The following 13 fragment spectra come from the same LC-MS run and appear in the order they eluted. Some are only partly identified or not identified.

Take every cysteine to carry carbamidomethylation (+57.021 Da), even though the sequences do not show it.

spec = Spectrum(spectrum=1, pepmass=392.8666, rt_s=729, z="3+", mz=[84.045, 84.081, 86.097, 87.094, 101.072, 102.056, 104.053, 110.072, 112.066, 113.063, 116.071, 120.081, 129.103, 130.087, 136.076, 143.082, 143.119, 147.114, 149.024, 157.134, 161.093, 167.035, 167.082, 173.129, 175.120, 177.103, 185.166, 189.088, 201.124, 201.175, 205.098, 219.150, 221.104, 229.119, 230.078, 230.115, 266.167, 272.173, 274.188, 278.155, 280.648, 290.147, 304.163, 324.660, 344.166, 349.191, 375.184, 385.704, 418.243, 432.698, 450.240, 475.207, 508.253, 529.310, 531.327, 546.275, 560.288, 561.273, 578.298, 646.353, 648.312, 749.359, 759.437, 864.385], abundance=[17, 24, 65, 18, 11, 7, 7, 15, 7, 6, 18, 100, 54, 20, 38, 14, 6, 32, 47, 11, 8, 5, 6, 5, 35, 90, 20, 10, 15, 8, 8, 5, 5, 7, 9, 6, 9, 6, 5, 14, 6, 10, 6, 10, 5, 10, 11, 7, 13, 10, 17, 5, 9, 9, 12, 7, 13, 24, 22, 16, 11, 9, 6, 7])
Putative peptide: STNDLDLKDR - almost certain, 99%
Bond coverage: 7 of 9 | Precursor neutral mass: 1175.578 Da
Assignments: 84.081 is imm K-NH3 | 86.097 is imm L/I | 161.093 is a2 | 175.120 is y1 | 189.088 is b2 | 266.167 is y4^2+ | 290.147 is y2 | 418.243 is y3 | 531.327 is y4 | 646.353 is y5 | 759.437 is y6

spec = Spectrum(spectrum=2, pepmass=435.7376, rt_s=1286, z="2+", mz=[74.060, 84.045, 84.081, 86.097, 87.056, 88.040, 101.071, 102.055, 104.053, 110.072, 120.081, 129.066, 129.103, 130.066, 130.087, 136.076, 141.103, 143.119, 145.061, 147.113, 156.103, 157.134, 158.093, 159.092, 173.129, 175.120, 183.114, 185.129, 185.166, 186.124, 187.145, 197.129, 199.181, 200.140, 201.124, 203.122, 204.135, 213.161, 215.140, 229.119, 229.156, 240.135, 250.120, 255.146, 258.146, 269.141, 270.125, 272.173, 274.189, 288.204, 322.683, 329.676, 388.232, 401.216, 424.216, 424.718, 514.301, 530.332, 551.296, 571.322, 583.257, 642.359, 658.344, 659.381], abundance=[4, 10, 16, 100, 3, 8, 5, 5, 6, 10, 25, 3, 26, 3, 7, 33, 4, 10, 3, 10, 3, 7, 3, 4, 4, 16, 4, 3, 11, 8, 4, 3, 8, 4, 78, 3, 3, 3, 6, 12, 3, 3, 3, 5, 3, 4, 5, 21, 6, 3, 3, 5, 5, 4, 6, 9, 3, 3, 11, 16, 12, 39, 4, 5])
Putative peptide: DIAGIEPR - almost certain, 99%
Bond coverage: 6 of 7 | Precursor neutral mass: 869.461 Da
Assignments: 84.045 is imm E-H2O | 86.097 is imm L/I | 88.040 is a1 | 101.071 is internal AG-CO | 102.055 is imm E | 129.066 is internal AG | 157.134 is internal IA-CO | 158.093 is y1-NH3 | 175.120 is y1 | 185.129 is internal IA | 201.124 is a2 | 229.119 is b2 | 255.146 is y2-NH3 | 272.173 is y2 | 401.216 is y3 | 514.301 is y4 | 571.322 is y5 | 642.359 is y6

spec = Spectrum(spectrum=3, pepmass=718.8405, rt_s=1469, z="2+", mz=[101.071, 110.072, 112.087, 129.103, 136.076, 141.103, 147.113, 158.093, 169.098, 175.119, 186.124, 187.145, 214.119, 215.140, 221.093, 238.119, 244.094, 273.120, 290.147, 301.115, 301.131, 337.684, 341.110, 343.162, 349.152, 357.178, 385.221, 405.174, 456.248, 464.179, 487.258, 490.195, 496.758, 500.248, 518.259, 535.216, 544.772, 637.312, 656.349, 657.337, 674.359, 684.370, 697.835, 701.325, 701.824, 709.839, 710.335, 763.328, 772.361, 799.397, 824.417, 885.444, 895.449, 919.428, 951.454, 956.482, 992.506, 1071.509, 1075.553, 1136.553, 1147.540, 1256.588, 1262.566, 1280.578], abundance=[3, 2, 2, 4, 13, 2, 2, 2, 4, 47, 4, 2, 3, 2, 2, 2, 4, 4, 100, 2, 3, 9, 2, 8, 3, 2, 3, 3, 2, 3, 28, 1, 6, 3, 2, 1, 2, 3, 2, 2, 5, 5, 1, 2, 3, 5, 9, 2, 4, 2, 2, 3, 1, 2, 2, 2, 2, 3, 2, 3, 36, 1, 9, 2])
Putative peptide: YGQDALDRIDDR - almost certain, 99%
Bond coverage: 10 of 11 | Precursor neutral mass: 1435.666 Da
Assignments: 101.071 is imm Q | 112.087 is imm R-NH3 | 136.076 is imm Y | 158.093 is y1-NH3 | 175.119 is y1 | 221.093 is b2 | 244.094 is internal QD | 273.120 is y2-NH3 | 290.147 is y2 | 301.115 is internal GQD | 349.152 is b3 | 385.221 is internal LDR | 405.174 is y3 | 464.179 is b4 | 487.258 is y8^2+ | 500.248 is y4-H2O | 518.259 is y4 | 535.216 is b5 | 544.772 is y9^2+ | 637.312 is y11^2+ | 656.349 is y5-H2O | 657.337 is y5-NH3 | 674.359 is y5 | 709.839 is precursor-H2O^2+ | 710.335 is precursor-NH3^2+ | 763.328 is b7 | 772.361 is y6-NH3 | 885.444 is y7-NH3 | 919.428 is b8 | 956.482 is y8-NH3 | 1071.509 is y9-NH3 | 1147.540 is b10 | 1256.588 is y11-NH3 | 1262.566 is b11

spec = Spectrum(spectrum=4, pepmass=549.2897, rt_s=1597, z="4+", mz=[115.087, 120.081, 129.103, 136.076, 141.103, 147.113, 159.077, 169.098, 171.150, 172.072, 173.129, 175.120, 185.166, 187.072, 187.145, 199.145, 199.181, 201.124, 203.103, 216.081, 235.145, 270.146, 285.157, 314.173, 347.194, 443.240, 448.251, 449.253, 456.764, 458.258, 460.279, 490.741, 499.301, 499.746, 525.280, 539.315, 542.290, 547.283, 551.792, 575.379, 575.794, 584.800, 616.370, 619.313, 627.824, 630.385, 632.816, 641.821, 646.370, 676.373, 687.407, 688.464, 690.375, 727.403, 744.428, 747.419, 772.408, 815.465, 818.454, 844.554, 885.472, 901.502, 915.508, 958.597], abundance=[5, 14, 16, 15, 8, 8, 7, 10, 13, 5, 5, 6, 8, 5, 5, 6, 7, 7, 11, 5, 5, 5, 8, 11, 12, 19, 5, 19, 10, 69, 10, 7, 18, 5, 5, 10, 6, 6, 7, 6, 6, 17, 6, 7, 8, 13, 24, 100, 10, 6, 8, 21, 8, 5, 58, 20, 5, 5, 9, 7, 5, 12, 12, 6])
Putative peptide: EVHHTHLGSIGNPANGLIAEK - almost certain, 99%
Bond coverage: 11 of 20 | Precursor neutral mass: 2193.130 Da
Assignments: 129.103 is y1-H2O | 147.113 is y1 | 201.124 is a2 | 285.157 is internal IGN | 314.173 is internal IAE | 347.194 is y3 | 448.251 is y9-NH3^2+ | 456.764 is y9^2+ | 460.279 is y4 | 490.741 is b9-H2O^2+ | 499.746 is b9^2+ | 542.290 is y11^2+ | 547.283 is b10-H2O^2+ | 575.794 is b11-H2O^2+ | 584.800 is b11^2+ | 630.385 is y6 | 632.816 is b12-H2O^2+ | 641.821 is b12^2+ | 727.403 is y15^2+ | 744.428 is y7 | 815.465 is y8

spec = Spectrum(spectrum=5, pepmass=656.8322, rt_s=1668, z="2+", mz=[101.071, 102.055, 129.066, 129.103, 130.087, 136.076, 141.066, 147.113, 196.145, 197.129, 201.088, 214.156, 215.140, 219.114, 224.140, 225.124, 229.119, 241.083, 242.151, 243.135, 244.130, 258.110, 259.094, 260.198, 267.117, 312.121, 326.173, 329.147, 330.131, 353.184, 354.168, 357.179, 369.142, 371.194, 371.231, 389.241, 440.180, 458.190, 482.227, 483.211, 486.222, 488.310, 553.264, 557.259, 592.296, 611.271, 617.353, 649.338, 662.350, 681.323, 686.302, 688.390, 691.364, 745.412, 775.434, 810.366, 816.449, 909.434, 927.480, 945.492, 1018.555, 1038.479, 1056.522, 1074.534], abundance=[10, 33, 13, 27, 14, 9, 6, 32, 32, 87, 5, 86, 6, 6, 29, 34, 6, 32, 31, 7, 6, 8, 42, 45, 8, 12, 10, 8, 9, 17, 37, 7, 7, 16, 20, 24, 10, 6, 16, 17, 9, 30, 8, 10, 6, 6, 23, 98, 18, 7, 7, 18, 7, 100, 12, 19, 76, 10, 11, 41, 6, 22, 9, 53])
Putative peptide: YMDKISEITGR - highly likely, 90%
Bond coverage: 3 of 10 | Precursor neutral mass: 1311.650 Da
Assignments: 102.055 is imm E | 136.076 is imm Y | 267.117 is a2 | 482.227 is b8-NH3^2+ | 662.350 is y6 | 775.434 is y7 | 1018.555 is y9

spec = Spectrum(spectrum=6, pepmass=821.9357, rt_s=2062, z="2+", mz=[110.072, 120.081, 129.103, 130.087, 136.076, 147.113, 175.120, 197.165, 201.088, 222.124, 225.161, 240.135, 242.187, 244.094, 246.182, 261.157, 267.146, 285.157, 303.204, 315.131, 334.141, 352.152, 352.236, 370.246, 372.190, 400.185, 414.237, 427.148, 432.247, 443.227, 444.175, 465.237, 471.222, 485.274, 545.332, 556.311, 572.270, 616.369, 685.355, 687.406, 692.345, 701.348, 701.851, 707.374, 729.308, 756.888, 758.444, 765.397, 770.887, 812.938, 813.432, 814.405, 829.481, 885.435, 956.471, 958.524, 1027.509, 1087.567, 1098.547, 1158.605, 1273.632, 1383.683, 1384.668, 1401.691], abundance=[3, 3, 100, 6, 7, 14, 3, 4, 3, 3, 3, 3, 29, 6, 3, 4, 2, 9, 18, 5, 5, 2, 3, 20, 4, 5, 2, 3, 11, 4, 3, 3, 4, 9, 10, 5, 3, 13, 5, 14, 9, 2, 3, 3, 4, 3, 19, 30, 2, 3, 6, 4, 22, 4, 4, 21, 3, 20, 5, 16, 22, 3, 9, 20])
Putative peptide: IKQDAEEAAAALEGVK - almost certain, 99%
Bond coverage: 15 of 15 | Precursor neutral mass: 1641.857 Da
Assignments: 129.103 is y1-H2O | 130.087 is y1-NH3 | 147.113 is y1 | 201.088 is internal AE | 225.161 is b2-NH3 | 242.187 is b2 | 244.094 is internal QD | 246.182 is y2 | 285.157 is internal AAAA | 303.204 is y3 | 315.131 is internal QDA | 352.236 is b3-H2O | 370.246 is b3 | 372.190 is internal KQD | 414.237 is y4-H2O | 432.247 is y4 | 443.227 is internal KQDA | 444.175 is internal QDAE | 485.274 is b4 | 545.332 is y5 | 556.311 is b5 | 616.369 is y6 | 685.355 is b6 | 687.406 is y7 | 692.345 is y14-H2O^2+ | 701.348 is y14^2+ | 701.851 is y14^2+ isotope | 756.888 is y15-NH3^2+ | 758.444 is y8 | 765.397 is y15^2+ | 812.938 is precursor-H2O^2+ | 813.432 is precursor-NH3^2+ | 814.405 is b7 | 829.481 is y9 | 885.435 is b8 | 956.471 is b9 | 958.524 is y10 | 1027.509 is b10 | 1087.567 is y11 | 1098.547 is b11 | 1158.605 is y12 | 1273.632 is y13 | 1383.683 is y14-H2O | 1384.668 is y14-NH3 | 1401.691 is y14

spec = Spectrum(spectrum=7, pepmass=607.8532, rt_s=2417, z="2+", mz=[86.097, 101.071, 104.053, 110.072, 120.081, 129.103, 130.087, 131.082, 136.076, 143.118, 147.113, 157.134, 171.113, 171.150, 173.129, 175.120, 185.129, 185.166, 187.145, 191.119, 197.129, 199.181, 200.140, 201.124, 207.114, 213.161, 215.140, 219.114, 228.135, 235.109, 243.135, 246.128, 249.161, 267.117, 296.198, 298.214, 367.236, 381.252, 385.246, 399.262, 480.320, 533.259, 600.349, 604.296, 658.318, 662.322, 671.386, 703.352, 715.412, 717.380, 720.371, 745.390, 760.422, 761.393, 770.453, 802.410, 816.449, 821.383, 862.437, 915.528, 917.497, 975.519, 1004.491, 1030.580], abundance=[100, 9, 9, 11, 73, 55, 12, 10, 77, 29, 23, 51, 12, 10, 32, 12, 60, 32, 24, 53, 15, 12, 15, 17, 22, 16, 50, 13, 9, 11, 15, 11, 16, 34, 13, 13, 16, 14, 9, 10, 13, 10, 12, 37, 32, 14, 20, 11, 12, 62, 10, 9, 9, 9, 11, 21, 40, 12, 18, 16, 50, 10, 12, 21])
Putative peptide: LALTVIAQEEK - almost certain, 99%
Bond coverage: 7 of 10 | Precursor neutral mass: 1213.692 Da
Assignments: 86.097 is imm L/I | 101.071 is imm Q | 129.103 is y1-H2O | 130.087 is y1-NH3 | 147.113 is y1 | 157.134 is a2 | 185.129 is b2 | 298.214 is b3 | 381.252 is b4-H2O | 385.246 is internal ALTV | 399.262 is b4 | 480.320 is b5-H2O | 533.259 is y4 | 604.296 is y5 | 717.380 is y6 | 816.449 is y7 | 917.497 is y8 | 1030.580 is y9

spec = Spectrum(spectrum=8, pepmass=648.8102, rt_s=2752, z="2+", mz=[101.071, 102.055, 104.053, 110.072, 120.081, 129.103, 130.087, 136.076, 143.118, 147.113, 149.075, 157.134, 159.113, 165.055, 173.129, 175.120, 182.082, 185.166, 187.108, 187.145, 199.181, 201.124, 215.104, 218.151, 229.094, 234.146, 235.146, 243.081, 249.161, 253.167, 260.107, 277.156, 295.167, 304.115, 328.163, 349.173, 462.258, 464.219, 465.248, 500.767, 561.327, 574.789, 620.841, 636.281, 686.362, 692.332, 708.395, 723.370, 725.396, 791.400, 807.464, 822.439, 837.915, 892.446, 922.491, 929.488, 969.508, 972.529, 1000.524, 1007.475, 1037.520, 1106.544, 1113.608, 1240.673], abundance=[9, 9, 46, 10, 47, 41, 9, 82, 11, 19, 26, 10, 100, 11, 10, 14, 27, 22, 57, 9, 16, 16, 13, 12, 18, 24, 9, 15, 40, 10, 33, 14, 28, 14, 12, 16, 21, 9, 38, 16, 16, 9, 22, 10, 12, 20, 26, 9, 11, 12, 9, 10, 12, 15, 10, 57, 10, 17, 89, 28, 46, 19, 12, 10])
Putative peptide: MQDDVFVLDSK - almost certain, 99%
Bond coverage: 9 of 10 | Precursor neutral mass: 1295.606 Da
Assignments: 101.071 is imm Q | 104.053 is imm M | 120.081 is imm F | 129.103 is y1-H2O | 130.087 is y1-NH3 | 147.113 is y1 | 234.146 is y2 | 243.081 is b2-NH3 | 260.107 is b2 | 349.173 is y3 | 462.258 is y4 | 561.327 is y5 | 708.395 is y6 | 807.464 is y7 | 922.491 is y8 | 1037.520 is y9

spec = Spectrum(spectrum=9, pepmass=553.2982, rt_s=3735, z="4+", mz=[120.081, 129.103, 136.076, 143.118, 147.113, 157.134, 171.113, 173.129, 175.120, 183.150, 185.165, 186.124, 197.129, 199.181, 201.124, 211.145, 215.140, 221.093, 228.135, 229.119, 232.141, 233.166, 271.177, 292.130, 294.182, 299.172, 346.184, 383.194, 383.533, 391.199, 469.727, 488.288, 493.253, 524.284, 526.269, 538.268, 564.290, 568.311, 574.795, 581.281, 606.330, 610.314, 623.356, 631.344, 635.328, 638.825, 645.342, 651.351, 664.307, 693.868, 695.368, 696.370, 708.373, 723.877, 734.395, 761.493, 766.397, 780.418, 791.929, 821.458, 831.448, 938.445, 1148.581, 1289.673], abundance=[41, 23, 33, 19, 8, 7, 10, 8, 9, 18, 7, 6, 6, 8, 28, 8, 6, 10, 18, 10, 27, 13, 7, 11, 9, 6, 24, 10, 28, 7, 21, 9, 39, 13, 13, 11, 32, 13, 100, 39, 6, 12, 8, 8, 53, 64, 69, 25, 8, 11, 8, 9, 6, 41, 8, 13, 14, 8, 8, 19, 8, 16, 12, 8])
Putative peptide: YGAVFLIGIGAPLGDGKPHDGR - almost certain, 99%
Bond coverage: 16 of 21 | Precursor neutral mass: 2209.164 Da
Assignments: 120.081 is imm F | 136.076 is imm Y | 143.118 is internal AV-CO | 171.113 is internal AV | 175.120 is y1 | 183.150 is internal PL-CO | 186.124 is internal GK | 211.145 is internal PL | 221.093 is b2 | 228.135 is internal GAV | 232.141 is y2 | 292.130 is b3 | 299.172 is internal GIGA | 346.184 is y6-H2O^2+ | 383.194 is internal PLGD | 383.533 is y11^3+ | 391.199 is b4 | 469.727 is y9^2+ | 526.269 is y10^2+ | 538.268 is b5 | 568.311 is internal PLGDGK | 574.795 is y11^2+ | 581.281 is y5 | 610.314 is y12^2+ | 623.356 is a6 | 638.825 is y13^2+ | 651.351 is b6 | 695.368 is y14^2+ | 723.877 is y15^2+ | 766.397 is y7 | 780.418 is y16^2+ | 821.458 is b8 | 938.445 is y9 | 1148.581 is y11

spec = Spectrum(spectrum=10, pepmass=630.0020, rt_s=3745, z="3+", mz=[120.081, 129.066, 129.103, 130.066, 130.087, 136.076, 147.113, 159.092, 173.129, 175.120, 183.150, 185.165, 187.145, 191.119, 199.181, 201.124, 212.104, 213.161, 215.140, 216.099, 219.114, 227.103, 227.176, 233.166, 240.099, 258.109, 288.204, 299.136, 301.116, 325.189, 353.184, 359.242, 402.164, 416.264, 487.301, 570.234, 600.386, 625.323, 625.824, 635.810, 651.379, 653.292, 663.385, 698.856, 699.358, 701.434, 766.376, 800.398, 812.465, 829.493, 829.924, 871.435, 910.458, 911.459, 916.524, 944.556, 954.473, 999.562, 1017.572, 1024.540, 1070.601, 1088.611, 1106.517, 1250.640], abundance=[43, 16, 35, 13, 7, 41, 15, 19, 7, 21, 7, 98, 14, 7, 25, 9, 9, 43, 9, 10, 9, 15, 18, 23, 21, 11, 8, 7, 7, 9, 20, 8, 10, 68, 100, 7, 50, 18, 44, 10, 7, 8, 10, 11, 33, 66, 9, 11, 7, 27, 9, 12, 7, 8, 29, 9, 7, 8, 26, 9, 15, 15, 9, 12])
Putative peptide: VLGGADTWATSQTLAGAIR - almost certain, 99%
Bond coverage: 12 of 18 | Precursor neutral mass: 1886.984 Da
Assignments: 129.066 is internal GA | 159.092 is imm W | 175.120 is y1 | 185.165 is a2 | 187.145 is internal TL-CO | 213.161 is b2 | 215.140 is internal TL | 216.099 is internal SQ | 288.204 is y2 | 301.116 is internal GGAD | 359.242 is y3 | 416.264 is y4 | 487.301 is y5 | 600.386 is y6 | 701.434 is y7 | 800.398 is b8 | 812.465 is y8-NH3 | 829.493 is y8 | 871.435 is b9 | 916.524 is y9 | 954.473 is b10-H2O | 999.562 is y10-H2O | 1017.572 is y10 | 1070.601 is y11-H2O | 1088.611 is y11

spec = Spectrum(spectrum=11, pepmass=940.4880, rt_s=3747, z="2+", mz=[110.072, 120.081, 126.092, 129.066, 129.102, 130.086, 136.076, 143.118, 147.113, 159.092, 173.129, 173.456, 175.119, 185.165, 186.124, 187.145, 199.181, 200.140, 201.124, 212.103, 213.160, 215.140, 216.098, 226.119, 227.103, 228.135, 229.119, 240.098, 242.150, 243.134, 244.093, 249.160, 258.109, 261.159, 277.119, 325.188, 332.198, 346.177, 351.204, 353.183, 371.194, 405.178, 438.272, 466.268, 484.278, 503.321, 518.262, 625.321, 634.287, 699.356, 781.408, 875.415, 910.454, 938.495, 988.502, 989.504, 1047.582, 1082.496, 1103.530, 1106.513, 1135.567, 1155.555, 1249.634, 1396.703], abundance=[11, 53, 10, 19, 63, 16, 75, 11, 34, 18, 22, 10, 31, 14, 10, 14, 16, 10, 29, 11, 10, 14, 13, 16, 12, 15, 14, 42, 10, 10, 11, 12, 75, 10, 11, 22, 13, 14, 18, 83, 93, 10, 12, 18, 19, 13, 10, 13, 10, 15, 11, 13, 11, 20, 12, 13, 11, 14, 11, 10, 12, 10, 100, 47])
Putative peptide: EQLIFPEIEYDKIDK - about even, 50%; or EQIIFPEIEYDKIDK - about even, 50%
I/L variants: identical fragment masses.
Precursor neutral mass: 1878.961 Da
Assignments under the best match: 120.081 is imm F | 129.102 is y1-H2O | 130.086 is y1-NH3 | 136.076 is imm Y | 147.113 is y1 | 201.124 is internal ID-CO | 215.140 is internal EI-CO | 227.103 is internal PE | 229.119 is internal ID | 240.098 is b2-H2O | 242.150 is internal QL | 243.134 is internal EI | 258.109 is b2 | 261.159 is internal IF | 353.183 is b3-H2O | 371.194 is b3 | 466.268 is b4-H2O | 484.278 is b4 | 503.321 is y4 | 625.321 is y10^2+ | 781.408 is y6 | 910.454 is y7 | 1249.634 is y10 | 1396.703 is y11

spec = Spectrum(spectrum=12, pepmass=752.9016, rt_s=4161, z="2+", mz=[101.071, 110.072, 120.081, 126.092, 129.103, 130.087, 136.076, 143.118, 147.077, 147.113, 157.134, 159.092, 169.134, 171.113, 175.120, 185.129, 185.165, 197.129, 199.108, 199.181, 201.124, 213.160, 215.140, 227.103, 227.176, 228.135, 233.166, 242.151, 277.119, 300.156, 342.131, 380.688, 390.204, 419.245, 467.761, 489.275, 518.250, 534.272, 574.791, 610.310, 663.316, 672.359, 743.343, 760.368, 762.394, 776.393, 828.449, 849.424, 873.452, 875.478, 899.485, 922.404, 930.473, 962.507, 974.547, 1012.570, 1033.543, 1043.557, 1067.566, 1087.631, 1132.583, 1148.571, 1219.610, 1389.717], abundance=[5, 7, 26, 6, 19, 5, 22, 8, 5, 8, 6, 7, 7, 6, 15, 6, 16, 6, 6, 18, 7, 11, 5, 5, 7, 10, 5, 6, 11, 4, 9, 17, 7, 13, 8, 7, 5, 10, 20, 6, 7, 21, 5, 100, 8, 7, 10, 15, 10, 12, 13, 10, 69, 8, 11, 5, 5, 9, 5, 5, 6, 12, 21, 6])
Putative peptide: MNTALVIMAAGLGSR - highly likely, 90%
Bond coverage: 6 of 14 | Precursor neutral mass: 1503.789 Da
Assignments: 175.120 is y1 | 489.275 is y5 | 762.394 is y8 | 875.478 is y9 | 974.547 is y10 | 1087.631 is y11

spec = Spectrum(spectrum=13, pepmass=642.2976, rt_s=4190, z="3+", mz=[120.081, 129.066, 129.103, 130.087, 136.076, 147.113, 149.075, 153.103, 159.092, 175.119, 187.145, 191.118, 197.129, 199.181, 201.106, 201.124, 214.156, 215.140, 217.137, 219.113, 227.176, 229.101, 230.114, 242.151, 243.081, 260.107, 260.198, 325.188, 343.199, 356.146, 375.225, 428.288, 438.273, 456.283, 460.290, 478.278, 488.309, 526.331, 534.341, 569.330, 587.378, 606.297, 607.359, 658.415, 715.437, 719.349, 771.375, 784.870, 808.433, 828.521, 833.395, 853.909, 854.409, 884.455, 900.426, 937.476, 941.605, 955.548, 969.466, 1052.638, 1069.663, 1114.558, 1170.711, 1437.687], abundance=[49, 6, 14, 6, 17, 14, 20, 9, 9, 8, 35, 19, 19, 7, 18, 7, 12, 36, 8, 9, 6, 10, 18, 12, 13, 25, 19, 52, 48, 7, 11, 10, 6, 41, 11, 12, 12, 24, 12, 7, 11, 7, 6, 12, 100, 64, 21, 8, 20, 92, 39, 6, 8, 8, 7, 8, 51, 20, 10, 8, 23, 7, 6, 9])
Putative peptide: MQPMPEEIFCEMVRK - highly likely, 90%
Bond coverage: 6 of 14 | Precursor neutral mass: 1923.871 Da
Assignments: 120.081 is imm F | 129.103 is y1-H2O | 130.087 is y1-NH3 | 147.113 is y1 | 243.081 is b2-NH3 | 260.107 is b2 | 606.297 is y9^2+ | 719.349 is y11^2+ | 784.870 is y12^2+ | 833.395 is y13^2+ | 969.466 is y7 | 1437.687 is y11

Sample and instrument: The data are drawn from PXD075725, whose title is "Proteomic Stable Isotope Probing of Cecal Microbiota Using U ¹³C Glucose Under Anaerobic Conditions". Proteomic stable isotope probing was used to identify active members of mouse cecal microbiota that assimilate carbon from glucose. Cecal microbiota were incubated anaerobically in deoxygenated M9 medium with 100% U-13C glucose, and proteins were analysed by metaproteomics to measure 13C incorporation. Sample details: organism: mouse cecal microbiota; treatment: 100% U-13C glucose labelling; medium: deoxygenated M9 medium with 0.3 g/L sodium thioglycolate; setting: anaerobic incubation. Protease: trypsin. For these measurements the instrument was Orbitrap Fusion Lumos and fragmentation was done by HCD.